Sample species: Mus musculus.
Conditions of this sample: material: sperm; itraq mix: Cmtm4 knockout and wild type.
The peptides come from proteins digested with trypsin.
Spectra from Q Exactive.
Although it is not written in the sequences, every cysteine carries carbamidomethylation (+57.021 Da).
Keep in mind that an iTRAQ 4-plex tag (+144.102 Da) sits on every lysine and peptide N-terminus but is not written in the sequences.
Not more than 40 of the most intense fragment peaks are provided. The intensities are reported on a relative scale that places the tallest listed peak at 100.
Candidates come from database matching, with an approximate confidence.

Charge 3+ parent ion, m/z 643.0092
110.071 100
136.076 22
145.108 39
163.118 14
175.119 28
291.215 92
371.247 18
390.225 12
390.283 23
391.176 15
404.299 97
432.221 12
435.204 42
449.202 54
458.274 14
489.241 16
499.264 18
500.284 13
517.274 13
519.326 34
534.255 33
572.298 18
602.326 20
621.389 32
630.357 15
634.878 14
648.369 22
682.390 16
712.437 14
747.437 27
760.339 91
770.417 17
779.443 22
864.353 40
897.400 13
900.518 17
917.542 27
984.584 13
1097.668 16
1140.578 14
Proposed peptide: HFSEDHLGIVEDIK
Estimated probability: 99%
PTMs: only the fixed ones; Calculated monoisotopic mass: 1926.0091 Da; Precursor error: -1.7 ppm; Intensity explained: 57%; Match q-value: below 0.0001
Identified fragments: imm H (110.071); intact tag (145.108); y1 (291.215); y2 (404.299); b6 2+ (449.202); y3 (519.326); b8 2+ (534.255); y4-H2O (630.357); y4 (648.369); y5 (747.437); b5 (760.339); b6 (897.400); y7-NH3 (900.518); y7 (917.542)